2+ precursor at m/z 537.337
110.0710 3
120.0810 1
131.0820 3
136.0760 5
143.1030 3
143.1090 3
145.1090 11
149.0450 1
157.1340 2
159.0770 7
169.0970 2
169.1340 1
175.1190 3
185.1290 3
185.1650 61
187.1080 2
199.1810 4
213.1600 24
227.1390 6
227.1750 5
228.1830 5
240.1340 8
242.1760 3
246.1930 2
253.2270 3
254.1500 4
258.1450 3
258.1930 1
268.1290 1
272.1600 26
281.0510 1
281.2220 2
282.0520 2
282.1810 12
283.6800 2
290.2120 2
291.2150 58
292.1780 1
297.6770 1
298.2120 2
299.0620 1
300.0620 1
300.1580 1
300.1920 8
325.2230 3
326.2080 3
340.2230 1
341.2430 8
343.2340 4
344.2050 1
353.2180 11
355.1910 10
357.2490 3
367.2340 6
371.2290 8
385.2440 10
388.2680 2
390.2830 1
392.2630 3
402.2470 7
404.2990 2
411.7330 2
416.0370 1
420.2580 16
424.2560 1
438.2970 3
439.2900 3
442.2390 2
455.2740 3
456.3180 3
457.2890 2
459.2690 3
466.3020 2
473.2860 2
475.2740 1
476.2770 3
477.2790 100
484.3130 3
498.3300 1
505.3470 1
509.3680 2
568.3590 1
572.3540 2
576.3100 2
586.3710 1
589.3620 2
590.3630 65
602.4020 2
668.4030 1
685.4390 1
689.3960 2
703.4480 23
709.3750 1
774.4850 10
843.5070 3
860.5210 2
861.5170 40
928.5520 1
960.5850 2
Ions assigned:
y1	291.2150
y2	420.2580
y3	477.2790
y4	590.3630
y5	703.4480
y6	774.4850
y7	861.5170
y8	960.5850
b2	213.1600
b3	300.1920
b4	371.2290
b5	484.3130
y2-H2O	402.2470
y3-H2O	459.2690
y4-H2O	572.3540
y5-H2O	685.4390
y7-H2O	843.5070
b3-H2O	282.1810
b4-H2O	353.2180
b5-H2O	466.3020
a2	185.1650
a4	343.2340
a5	456.3180
SA-CO internal	131.0820
AL-CO internal	157.1340
SA internal	159.0770
VS-H2O internal	169.0970
AL internal	185.1290
VS internal	187.1080
LL-CO internal	199.1810
LL internal	227.1750
VSA-H2O internal	240.1340
SAL-H2O internal	254.1500
VSA internal	258.1450
SAL internal	272.1600
ALL internal	298.2120
LGE internal	300.1580
SALL internal	385.2440
whole tag	145.1090
Top hit: LVSALLGEK[+144.1021]
Confidence: confident, 99%
Mods: an iTRAQ 4-plex tag on K9
Molecular formula: C46[13C]3H88N11[15N]O14
Calculated mass: 1072.6614 Da
Backbone bonds with an ion: 8 of 8
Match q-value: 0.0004

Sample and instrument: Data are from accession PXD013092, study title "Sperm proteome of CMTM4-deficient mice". Sample source (organism): Mus musculus. Sample details: material: sperm; itraq mix: Cmtm4 knockout and wild type. The protease used was trypsin. Instrument | Q Exactive.